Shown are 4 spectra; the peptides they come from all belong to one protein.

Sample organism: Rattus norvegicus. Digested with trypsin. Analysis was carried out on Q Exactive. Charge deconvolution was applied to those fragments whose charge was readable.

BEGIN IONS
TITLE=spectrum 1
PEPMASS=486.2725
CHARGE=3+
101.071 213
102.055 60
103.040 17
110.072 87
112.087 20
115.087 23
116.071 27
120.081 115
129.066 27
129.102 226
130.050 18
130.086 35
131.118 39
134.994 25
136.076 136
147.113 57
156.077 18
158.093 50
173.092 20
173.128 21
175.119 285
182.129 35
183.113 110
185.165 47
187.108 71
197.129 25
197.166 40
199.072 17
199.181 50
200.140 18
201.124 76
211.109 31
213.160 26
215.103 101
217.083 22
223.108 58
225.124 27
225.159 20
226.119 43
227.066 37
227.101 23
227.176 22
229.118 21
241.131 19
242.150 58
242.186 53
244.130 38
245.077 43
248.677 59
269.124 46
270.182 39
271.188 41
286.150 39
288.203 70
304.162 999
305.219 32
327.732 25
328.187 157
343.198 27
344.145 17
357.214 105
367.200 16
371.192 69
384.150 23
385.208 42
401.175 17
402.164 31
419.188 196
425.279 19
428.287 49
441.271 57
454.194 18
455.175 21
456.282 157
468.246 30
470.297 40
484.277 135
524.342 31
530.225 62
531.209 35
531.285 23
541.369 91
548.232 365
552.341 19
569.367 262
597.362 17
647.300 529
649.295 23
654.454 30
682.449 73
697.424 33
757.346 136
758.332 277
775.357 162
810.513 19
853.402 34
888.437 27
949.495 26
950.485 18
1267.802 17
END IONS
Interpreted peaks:
mz,ion
101.071,immonium Q
102.055,immonium E
112.087,immonium R-NH3
158.093,y1-NH3
175.119,y1
185.165,internal-VL-CO
187.108,internal-DV-CO
199.181,internal-LL-CO
201.124,internal-VE-CO
211.109,internal-VE-H2O
213.160,internal-VL
215.103,internal-DV
217.083,internal-ED-CO
225.159,b2-NH3
227.066,internal-ED-H2O
227.176,internal-LL
229.118,internal-VE
242.150,internal-LQ
242.186,b2
244.130,internal-KD
245.077,internal-ED
286.150,y2-H2O
304.162,y2
328.187,internal-DVL
343.198,internal-KDV
344.145,internal-VED
357.214,b3
401.175,y3-H2O
402.164,y3-NH3
419.188,y3
428.287,a4
441.271,internal-DVLL
456.282,b4
530.225,y4-H2O
531.209,y4-NH3
541.369,a5
548.232,y4
552.341,b5-NH3
569.367,b5
647.300,y5
654.454,a6
682.449,b6
757.346,y6-H2O
758.332,y6-NH3
775.357,y6
810.513,b7
888.437,y7
Peptide call: LKDVLLQVEDER (0.99)

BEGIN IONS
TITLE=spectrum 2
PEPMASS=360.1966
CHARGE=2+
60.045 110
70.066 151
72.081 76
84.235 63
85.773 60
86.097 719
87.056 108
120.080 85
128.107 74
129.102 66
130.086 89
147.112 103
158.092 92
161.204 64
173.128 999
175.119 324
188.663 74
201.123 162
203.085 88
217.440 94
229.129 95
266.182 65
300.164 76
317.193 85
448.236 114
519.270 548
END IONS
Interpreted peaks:
mz,ion
60.045,a1
86.097,immonium L/I
158.092,y1-NH3
173.128,a2
175.119,y1
201.123,b2
203.085,internal-AM
229.129,y2-NH3
300.164,y3-NH3
317.193,y3
448.236,y4
519.270,y5
Peptide call: SIAMAAR (0.98)

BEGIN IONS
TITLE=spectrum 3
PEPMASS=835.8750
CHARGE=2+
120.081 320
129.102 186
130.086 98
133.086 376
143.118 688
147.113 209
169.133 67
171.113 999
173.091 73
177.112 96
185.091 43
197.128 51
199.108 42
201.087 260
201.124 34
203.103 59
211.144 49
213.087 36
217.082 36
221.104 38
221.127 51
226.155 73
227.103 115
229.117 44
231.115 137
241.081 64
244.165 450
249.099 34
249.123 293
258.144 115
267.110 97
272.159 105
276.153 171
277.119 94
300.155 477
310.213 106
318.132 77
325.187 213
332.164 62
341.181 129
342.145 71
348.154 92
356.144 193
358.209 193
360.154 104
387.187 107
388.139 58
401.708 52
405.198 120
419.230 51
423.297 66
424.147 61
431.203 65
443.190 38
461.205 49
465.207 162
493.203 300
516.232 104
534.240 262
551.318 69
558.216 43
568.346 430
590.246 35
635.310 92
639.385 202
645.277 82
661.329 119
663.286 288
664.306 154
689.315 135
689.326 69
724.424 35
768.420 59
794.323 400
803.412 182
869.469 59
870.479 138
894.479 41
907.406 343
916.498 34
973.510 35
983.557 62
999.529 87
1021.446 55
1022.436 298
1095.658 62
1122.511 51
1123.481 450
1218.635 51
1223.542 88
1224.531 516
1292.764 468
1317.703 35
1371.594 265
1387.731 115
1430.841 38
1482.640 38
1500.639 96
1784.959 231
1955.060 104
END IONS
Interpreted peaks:
mz,ion
120.081,immonium F
129.102,y1-H2O
130.086,y1-NH3
143.118,a2
147.113,y1
171.113,b2
173.091,internal-AE-CO
185.091,internal-TT-H2O
201.087,internal-AE
201.124,internal-DL-CO
203.103,internal-TT
217.082,internal-TD
221.127,internal-FT-CO
229.117,internal-DL
231.115,internal-FT-H2O
249.123,internal-FT
258.144,y2-H2O
272.159,a3
276.153,y2
277.119,internal-EF
300.155,b3
318.132,internal-TTD
348.154,internal-AEF
387.187,y3-H2O
405.198,y3
461.205,internal-TDLM
516.232,y4-H2O
534.240,y4
645.277,y5-H2O
663.286,y5
794.323,y6
907.406,y7
1022.436,y8
1123.481,y9
1224.531,y10
1371.594,y11
1482.640,y12-H2O
1500.639,y12
Peptide call: VAEFTTDLMEEEEK (0.99)

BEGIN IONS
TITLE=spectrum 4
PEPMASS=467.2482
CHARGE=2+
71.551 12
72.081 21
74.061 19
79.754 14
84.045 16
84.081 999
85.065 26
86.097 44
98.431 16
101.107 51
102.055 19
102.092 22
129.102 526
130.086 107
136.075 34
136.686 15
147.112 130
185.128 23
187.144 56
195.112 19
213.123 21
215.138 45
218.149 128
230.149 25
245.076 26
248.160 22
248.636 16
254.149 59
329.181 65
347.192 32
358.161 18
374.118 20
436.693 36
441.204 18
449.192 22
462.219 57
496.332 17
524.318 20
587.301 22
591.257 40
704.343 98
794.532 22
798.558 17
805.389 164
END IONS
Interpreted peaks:
mz,ion
74.061,immonium T
84.045,immonium E-H2O
84.081,immonium K-NH3
86.097,immonium L/I
101.107,a1
102.055,immonium E
129.102,y1-H2O
130.086,y1-NH3
147.112,y1
213.123,b2-NH3
218.149,y2
230.149,b2
329.181,y3-H2O
347.192,y3
358.161,internal-LED
374.118,internal-EDE
462.219,y4
587.301,b5
591.257,y5
704.343,y6
805.389,y7
Peptide call: KTLEDEAK (0.99)

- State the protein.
  Myosin-9 (Myh9, Q62812).